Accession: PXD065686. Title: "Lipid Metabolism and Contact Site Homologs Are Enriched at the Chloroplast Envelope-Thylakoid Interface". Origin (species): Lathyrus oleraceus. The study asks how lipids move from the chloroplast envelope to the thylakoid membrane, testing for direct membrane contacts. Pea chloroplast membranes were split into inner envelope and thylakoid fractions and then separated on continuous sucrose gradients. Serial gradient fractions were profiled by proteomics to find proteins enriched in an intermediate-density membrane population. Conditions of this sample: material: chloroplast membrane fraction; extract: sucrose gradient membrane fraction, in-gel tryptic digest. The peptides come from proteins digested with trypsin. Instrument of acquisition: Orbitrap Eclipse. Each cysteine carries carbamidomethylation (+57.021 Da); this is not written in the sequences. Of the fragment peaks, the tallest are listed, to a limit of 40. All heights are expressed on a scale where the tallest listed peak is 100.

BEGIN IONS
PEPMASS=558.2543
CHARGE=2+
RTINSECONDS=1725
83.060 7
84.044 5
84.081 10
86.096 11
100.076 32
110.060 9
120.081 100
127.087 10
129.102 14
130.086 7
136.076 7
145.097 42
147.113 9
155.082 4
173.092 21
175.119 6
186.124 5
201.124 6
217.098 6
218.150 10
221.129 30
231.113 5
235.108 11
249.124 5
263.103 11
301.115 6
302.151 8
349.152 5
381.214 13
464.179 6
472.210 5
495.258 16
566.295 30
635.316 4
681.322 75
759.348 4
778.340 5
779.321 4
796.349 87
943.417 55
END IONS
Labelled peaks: 120.081 immonium F, 796.349 y7, 681.322 y6, 943.417 y8, 145.097 a2, 221.129 TF-CO internal, 566.295 y5, 173.092 b2, 495.258 y4, 129.102 y1-H2O, 381.214 y3, 235.108 YA internal, 263.103 FD internal, 218.150 y2, 84.081 immonium K-NH3, 147.113 y1, 302.151 b3-H2O, 130.086 y1-NH3, 136.076 immonium Y, 301.115 N[+0.9840]AN internal, 201.124 y2-NH3, 464.179 N[+0.9840]ANY internal, 472.210 y8++, 778.340 y7-H2O, 349.152 ANY internal, 249.124 TF internal, 231.113 TF-H2O internal, 779.321 y7-NH3, 155.082 b2-H2O
Matches:
1) ATFDN[+0.9840]ANYAK (prob. 99%)
Calculated mass: 1114.4931 Da; Share of listed intensity explained: 86%; Backbone bonds with an ion: 8 of 9; Protein: Sedoheptulose-1,7-bisphosphatase, chloroplastic (KIW84_053711, A0A9D4WVP7); Location: 261-270; Protein's organism: Pisum sativum; Measured neutral mass: 1114.494 Da